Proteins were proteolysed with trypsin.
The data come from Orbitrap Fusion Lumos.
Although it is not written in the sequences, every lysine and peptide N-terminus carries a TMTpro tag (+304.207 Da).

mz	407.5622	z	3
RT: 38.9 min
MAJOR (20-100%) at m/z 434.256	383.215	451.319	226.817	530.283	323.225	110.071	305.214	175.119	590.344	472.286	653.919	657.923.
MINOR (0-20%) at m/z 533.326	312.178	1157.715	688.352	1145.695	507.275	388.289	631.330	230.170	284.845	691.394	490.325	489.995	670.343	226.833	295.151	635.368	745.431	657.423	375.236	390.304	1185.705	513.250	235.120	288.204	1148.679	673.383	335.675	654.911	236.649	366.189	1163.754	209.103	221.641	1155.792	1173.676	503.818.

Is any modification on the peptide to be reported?
Modifications to report: none.

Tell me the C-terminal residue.
Arginine [R].

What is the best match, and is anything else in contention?
EVGTFAHR (confidence 99%)

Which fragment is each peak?
110.071 (Imm-H) | 175.119 (y1) | 209.103 (internal AH) | 295.151 (y2-NH3) | 305.214 (tag ion) | 312.178 (y2) | 335.675 (y6-H2O(2+)) | 366.189 (y3-NH3) | 383.215 (y3) | 434.256 (b1) | 530.283 (y4) | 533.326 (b2) | 590.344 (b3) | 631.330 (y5) | 670.343 (y6-H2O) | 673.383 (b4-H2O) | 688.352 (y6) | 691.394 (b4)

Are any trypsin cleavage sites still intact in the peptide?
Count: 0.

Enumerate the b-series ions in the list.
b1, b2, b3 and b4.

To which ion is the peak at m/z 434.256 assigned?
The peak at m/z 434.256 belongs to b1, i.e. the first residue (E), charge 1+.

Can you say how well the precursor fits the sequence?
Theory gives m/z 407.5617; the error is then +1.1 ppm.